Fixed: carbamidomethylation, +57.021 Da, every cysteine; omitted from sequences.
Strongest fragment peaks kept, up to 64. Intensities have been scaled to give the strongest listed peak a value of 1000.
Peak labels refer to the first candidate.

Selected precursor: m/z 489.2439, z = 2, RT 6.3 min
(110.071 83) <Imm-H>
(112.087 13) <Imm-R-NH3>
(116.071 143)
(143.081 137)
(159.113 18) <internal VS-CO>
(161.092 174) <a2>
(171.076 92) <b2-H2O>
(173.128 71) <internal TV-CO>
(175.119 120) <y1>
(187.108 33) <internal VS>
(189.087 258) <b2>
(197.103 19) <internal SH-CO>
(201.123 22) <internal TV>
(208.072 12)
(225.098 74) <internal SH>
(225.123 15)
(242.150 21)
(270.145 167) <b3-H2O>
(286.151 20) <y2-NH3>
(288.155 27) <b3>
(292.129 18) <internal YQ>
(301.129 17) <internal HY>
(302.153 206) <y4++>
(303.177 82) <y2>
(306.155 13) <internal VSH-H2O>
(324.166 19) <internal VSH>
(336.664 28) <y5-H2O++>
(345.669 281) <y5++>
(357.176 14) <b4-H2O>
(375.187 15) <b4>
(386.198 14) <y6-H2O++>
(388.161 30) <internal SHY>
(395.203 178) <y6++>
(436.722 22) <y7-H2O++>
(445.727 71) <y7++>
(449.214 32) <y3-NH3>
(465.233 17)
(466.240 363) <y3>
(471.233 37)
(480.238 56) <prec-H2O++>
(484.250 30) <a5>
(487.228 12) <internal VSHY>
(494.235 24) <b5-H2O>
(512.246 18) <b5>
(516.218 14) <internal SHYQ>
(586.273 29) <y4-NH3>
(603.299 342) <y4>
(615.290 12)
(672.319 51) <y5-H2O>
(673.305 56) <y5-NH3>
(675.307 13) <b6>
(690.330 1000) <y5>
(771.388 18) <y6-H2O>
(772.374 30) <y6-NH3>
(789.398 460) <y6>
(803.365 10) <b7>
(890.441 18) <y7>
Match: STVSHYQR (0.99)
Formula: C41H64N14O14; Precursor error: +0.6 ppm; Matched intensity: 92%; Backbone bonds with an ion: 7 of 7; Organism: Homo sapiens; Residues the ladder does not order: none

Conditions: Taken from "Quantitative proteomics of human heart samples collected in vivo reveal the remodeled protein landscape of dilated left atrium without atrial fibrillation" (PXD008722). Organism: Homo sapiens. Digestion enzyme: trypsin. Mass spectrometer: Q Exactive. Fragmentation method: HCD.